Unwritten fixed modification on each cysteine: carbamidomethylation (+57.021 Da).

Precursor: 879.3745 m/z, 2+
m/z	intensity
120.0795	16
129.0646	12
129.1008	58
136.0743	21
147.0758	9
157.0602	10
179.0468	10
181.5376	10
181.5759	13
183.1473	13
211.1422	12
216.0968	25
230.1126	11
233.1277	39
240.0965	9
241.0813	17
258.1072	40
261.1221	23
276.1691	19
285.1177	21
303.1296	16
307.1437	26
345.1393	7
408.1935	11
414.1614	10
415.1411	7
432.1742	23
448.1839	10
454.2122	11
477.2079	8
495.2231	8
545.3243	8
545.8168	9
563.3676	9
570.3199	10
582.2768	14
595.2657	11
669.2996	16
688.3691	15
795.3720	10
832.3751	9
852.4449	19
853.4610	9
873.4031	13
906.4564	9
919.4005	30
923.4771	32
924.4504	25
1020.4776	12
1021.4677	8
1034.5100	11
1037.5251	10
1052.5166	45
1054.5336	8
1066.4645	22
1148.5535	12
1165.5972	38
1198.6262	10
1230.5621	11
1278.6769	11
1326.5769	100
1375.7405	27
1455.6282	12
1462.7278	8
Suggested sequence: SSQEPYFSYSGAFKC (99%)
Modifications: only the fixed ones | Matched intensity: 39% | Protein match: Lactotransferrin (LTF, P02788) | Neutral mass: 1756.734 Da | Order not shown by the fragments: S1-Q3, P5-Y6, G11-A12
What each peak is: 120.0795 imm. F | 136.0743 imm. Y | 147.0758 a2 | 157.0602 b2-H2O | 179.0468 y1 | 216.0968 internal SGA | 285.1177 b3-H2O | 303.1296 b3 | 307.1437 y2 | 345.1393 internal SQE | 408.1935 internal PYF | 414.1614 b4-H2O | 415.1411 b4-NH3 | 432.1742 b4 | 454.2122 y3 | 495.2231 internal PYFS | 582.2768 y5 | 669.2996 y6 | 832.3751 y7 | 919.4005 y8 | 1066.4645 y9 | 1326.5769 y11 | 1455.6282 y12
Further peaks fit a co-eluting peptide: AGITNLKKCSTSPLLEACEFLRK, charge 3, m/z 879.46; its peaks: 129.0646 b2 | 563.3676 y4 | 852.4449 y6 | 923.4771 y7 | 1052.5166 y8 | 1165.5972 y9 | 1375.7405 y11

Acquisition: The sample derives from Homo sapiens. Sample details: material: tear fluid; extract: endogenous peptides (10 kDa filtrate). These are peptides measured without any protease digest. Recorded with HCD fragmentation (instrument: Orbitrap Eclipse).